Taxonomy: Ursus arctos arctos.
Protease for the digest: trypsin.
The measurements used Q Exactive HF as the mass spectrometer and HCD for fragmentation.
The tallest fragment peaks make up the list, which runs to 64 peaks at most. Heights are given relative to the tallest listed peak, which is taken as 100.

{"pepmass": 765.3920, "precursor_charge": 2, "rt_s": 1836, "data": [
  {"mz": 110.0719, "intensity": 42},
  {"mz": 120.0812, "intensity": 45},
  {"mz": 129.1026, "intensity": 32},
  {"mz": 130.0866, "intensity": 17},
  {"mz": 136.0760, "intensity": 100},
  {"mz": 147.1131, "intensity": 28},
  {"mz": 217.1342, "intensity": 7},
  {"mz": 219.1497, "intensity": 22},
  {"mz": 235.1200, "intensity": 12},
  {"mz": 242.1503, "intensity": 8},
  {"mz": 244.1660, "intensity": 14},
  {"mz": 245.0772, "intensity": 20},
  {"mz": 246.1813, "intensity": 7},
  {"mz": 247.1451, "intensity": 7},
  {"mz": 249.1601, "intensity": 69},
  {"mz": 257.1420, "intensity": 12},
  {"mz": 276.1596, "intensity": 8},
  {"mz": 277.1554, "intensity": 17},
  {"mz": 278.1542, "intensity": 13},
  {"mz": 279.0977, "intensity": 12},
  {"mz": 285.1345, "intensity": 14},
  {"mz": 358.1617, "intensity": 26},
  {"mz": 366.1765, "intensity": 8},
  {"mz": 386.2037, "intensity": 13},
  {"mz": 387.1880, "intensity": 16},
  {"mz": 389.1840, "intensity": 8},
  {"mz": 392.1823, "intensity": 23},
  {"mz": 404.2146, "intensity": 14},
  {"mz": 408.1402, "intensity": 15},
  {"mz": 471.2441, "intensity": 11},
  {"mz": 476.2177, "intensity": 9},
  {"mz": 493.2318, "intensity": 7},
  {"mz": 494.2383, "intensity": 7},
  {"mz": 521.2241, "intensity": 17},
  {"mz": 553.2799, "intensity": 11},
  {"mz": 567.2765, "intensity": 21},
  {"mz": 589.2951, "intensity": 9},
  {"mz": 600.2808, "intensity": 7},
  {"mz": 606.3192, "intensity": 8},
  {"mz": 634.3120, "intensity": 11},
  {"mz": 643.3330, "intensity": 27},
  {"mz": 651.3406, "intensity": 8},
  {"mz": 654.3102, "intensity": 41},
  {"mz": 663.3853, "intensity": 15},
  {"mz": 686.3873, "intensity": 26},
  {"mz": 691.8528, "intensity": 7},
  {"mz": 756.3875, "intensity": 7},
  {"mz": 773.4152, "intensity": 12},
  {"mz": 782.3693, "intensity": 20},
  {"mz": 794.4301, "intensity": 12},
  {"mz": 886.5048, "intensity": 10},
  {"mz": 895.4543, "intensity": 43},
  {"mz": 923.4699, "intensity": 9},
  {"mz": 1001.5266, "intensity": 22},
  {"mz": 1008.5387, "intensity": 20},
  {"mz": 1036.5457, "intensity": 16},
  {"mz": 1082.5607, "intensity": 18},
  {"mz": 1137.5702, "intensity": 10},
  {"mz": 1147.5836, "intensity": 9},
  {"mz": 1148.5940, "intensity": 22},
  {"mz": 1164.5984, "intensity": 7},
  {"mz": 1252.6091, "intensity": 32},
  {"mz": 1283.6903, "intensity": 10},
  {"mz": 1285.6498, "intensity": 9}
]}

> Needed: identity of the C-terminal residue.
Lysine, written K.

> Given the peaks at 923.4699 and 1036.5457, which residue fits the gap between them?
The interval measures 113.0758 and matches leucine or isoleucine (L/I), residue mass 113.0841.

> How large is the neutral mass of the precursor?
In daltons, 1528.769, from (m/z − 1.00728) × 2.

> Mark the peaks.
imm H: 110.0719
imm F: 120.0812
y1-H2O: 129.1026
y1-NH3: 130.0866
y1: 147.1131
internal GLA: 242.1503
y2: 278.1542
b3: 366.1765
y3-NH3: 389.1840
b4-H2O: 476.2177
b4: 494.2383
y4: 553.2799
y11^2: 651.3406
precursor-H2O^2: 756.3875
y7: 794.4301
y8: 923.4699
y9: 1036.5457
y10-NH3: 1147.5836
y10: 1164.5984
b11: 1252.6091

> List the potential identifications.
LN[Deamidated]HQLEGLAFQMK
ID confidence: very strong

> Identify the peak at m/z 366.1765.
m/z 366.1765: b3, the first 3 residues (LNH), charge 1+.

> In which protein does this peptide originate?
Apolipoprotein A-IV (APOA4, A0A452S0P4, Ursus americanus), residues 234 to 246; number of other genes with the same peptide: 1.

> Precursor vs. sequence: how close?
Theoretical m/z = 765.3927, thus error = -0.9 ppm.

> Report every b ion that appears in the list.
b3, b4 and b11.